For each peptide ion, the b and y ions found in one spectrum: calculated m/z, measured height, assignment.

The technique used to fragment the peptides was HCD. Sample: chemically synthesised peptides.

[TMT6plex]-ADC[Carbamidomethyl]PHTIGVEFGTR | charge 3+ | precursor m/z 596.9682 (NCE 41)
175.119 : 50 <y1>
301.207 : 6 <b1>
333.188 : 5 <y3>
405.692 : 27 <b5++>
416.234 : 61 <b2>
456.216 : 19 <b6++>
480.257 : 24 <y4>
490.264 : 13 <y9++>
512.758 : 2 <b7++>
541.269 : 7 <b8++>
576.265 : 100 <b3>
609.299 : 8 <y5>
655.324 : 2 <b10++>
673.318 : 5 <b4>
708.367 : 6 <y6>
765.389 : 40 <y7>
878.473 : 24 <y8>
979.521 : 21 <y9>
1116.580 : 3 <y10>

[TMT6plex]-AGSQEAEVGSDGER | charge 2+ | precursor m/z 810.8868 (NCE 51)
175.119 : 100 <y1>
301.207 : 31 <b1>
304.162 : 5 <y2>
358.229 : 26 <b2>
361.183 : 95 <y3>
445.261 : 30 <b3>
476.210 : 4 <y4>
563.242 : 3 <y5>
573.319 : 36 <b4>
620.263 : 5 <y6>
702.362 : 47 <b5>
719.332 : 7 <y7>
773.399 : 17 <b6>
848.374 : 2 <y8>
902.442 : 11 <b7>
919.412 : 3 <y9>

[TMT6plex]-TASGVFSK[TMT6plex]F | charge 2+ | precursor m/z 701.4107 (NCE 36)
166.086 : 5 <y1>
331.218 : 74 <b1>
402.255 : 51 <b2>
489.287 : 41 <b3>
523.344 : 38 <y2>
546.308 : 68 <b4>
610.376 : 72 <y3>
618.871 : 53 <b8++>
645.377 : 100 <b5>
757.445 : 94 <y4>
792.445 : 65 <b6>
856.513 : 20 <y5>
879.477 : 39 <b7>
913.534 : 51 <y6>
1000.567 : 65 <y7>
1071.604 : 73 <y8>

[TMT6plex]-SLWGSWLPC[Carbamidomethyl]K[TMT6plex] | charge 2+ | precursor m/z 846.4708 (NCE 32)
317.202 : 18 <b1>
376.276 : 13 <y1>
430.286 : 27 <b2>
536.306 : 4 <y2>
616.366 : 18 <b3>
633.359 : 100 <y3>
673.387 : 10 <b4>
746.443 : 19 <y4>
760.419 : 17 <b5>
932.523 : 8 <y5>
946.498 : 24 <b6>
1019.555 : 6 <y6>
1059.583 : 37 <b7>
1076.576 : 16 <y7>
1262.655 : 10 <y8>
1316.666 : 1 <b9>
1375.739 : 4 <y9>

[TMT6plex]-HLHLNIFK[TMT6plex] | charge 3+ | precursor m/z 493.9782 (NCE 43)
184.118 : 2 <b1++>
309.190 : 48 <b3++>
365.732 : 8 <b4++>
367.229 : 100 <b1>
376.276 : 40 <y1>
422.753 : 12 <b5++>
480.313 : 70 <b2>
523.344 : 38 <y2>
617.372 : 12 <b3>
636.428 : 8 <y3>
750.471 : 8 <y4>
844.499 : 1 <b5>
863.555 : 2 <y5>

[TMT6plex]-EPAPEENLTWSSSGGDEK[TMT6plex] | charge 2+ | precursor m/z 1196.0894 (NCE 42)
359.213 : 100 <b1>
376.276 : 41 <y1>
456.266 : 48 <b2>
505.318 : 63 <y2>
527.303 : 43 <b3>
620.345 : 8 <y3>
677.367 : 6 <y4>
734.388 : 16 <y5>
753.398 : 11 <b5>
821.420 : 14 <y6>
882.441 : 7 <b6>
908.452 : 16 <y7>
995.484 : 24 <y8>
996.484 : 19 <b7>
1109.568 : 4 <b8>
1181.564 : 12 <y9>
1282.611 : 6 <y10>
1395.695 : 3 <y11>

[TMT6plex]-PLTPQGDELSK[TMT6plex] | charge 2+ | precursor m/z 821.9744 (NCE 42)
327.223 : 11 <b1>
376.276 : 39 <y1>
440.307 : 100 <b2>
463.308 : 41 <y2>
541.355 : 57 <b3>
576.392 : 18 <y3>
705.434 : 21 <y4>
766.466 : 3 <b5>
820.461 : 4 <y5>
823.488 : 1 <b6>
877.483 : 11 <y6>
938.514 : 7 <b7>
1005.541 : 2 <y7>
1067.557 : 4 <b8>
1102.594 : 22 <y8>
1203.642 : 2 <y9>

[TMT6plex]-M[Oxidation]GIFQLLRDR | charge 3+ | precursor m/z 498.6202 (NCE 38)
175.119 : 100 <y1>
280.169 : 4 <y4++>
290.146 : 15 <y2>
336.711 : 7 <y5++>
377.206 : 4 <b1>
400.741 : 7 <y6++>
434.227 : 12 <b2>
446.247 : 2 <y3>
474.275 : 11 <y7++>
530.817 : 8 <y8++>
547.311 : 22 <b3>
559.331 : 96 <y4>
660.371 : 4 <b9++>
672.415 : 6 <y5>
694.380 : 9 <b4>
800.474 : 1 <y6>
822.438 : 4 <b5>

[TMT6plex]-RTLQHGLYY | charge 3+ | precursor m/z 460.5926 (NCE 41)
182.081 : 18 <y1>
244.163 : 3 <b2++>
300.705 : 3 <b3++>
345.145 : 4 <y2>
364.734 : 43 <b4++>
386.271 : 4 <b1>
433.264 : 44 <b5++>
461.775 : 100 <b6++>
487.319 : 3 <b2>
518.317 : 5 <b7++>
600.403 : 12 <b3>
728.462 : 29 <b4>
865.521 : 1 <b5>
922.542 : 3 <b6>

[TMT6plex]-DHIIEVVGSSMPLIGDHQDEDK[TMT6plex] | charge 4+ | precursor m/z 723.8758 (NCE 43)
241.632 : 9 <b2++>
298.174 : 25 <b3++>
345.197 : 15 <b1>
354.716 : 18 <b4++>
376.276 : 30 <y1>
419.237 : 60 <b5++>
468.771 : 10 <b6++>
482.256 : 100 <b2>
491.303 : 6 <y2>
499.258 : 1 <y11+++>
500.749 : 6 <y6++>
546.816 : 1 <b8++>
586.773 : 4 <y8++>
595.340 : 46 <b3>
620.345 : 12 <y3>
643.315 : 6 <y9++>
699.857 : 2 <y10++>
708.424 : 11 <b4>
735.372 : 14 <y4>
748.383 : 8 <y11++>
837.467 : 19 <b5>
863.431 : 9 <y5>
936.535 : 3 <b6>
1000.490 : 10 <y6>
1115.517 : 1 <y7>
1172.538 : 10 <y8>
1285.622 : 2 <y9>
1495.759 : 2 <y11>

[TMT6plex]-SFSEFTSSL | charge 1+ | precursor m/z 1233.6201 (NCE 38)
219.134 : 3 <y2>
317.202 : 67 <b1>
464.271 : 44 <b2>
551.303 : 54 <b3>
680.345 : 100 <b4>
827.414 : 34 <b5>
928.461 : 15 <b6>
1015.493 : 4 <b7>
1102.525 : 1 <b8>

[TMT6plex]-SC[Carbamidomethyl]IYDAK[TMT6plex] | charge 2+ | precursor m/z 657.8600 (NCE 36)
317.202 : 12 <b1>
376.276 : 46 <y1>
447.313 : 100 <y2>
477.233 : 30 <b2>
562.340 : 32 <y3>
590.317 : 23 <b3>
725.403 : 34 <y4>
753.380 : 9 <b4>
868.407 : 78 <b5>
939.444 : 11 <b6>
998.518 : 8 <y6>

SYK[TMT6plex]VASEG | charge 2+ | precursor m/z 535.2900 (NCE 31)
205.082 : 10 <y2>
251.103 : 8 <b2>
292.114 : 17 <y3>
354.218 : 3 <b4++>
363.151 : 4 <y4>
389.737 : 3 <b5++>
462.219 : 4 <y5>
497.774 : 2 <b7++>
608.361 : 100 <b3>
707.429 : 58 <b4>
778.466 : 71 <b5>
819.477 : 18 <y6>
865.498 : 22 <b6>